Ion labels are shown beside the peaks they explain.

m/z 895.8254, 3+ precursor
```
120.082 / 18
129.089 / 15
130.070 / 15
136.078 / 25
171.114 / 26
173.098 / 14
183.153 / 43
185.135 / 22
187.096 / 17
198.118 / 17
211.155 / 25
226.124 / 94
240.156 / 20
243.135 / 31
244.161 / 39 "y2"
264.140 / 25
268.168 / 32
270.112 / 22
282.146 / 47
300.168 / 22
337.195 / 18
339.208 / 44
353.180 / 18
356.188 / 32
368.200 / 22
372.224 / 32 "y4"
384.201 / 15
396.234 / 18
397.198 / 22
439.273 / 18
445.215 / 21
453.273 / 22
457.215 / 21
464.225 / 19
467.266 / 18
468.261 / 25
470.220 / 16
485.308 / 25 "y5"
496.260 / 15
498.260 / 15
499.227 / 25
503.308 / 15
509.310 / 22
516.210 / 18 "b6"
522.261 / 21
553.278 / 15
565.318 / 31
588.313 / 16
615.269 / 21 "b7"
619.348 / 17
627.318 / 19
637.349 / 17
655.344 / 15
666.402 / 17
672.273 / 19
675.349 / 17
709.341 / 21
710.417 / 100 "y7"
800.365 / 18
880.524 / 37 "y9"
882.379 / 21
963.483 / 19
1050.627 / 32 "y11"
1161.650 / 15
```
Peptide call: AGDNSAVGQVPTTAPIGVGLGLPQIGAPK
Confidence in the match: probable
Elemental formula: C118H197N33O38
Monoisotopic mass: 2684.4497 Da
Mass error: +1.7 ppm
Matched intensity: 19%
Bond coverage: 8 of 28
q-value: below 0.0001
From protein: tRNA-2-methylthio-N(6)-dimethylallyladenosine synthase (miaB, Q8NP67)
Location: 481-509
Species: Corynebacterium glutamicum
Measured neutral mass: 2684.454 Da
Order taken from the database: A1-A6, G8-V18, G19-L20, G21-L22, P23-Q24, G26-A27, P28-K29

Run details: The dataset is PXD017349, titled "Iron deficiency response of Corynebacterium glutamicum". The sample was taken from Corynebacterium glutamicum ATCC 13032. Experimental condition: strain: ATCC 13032; genotype: wild type; material: cells; medium: glucose minimal medium; time: late exponential phase; treatment: regular iron; dose: 36 µM iron. Proteins were proteolysed with trypsin. Acquired on TripleTOF 6600.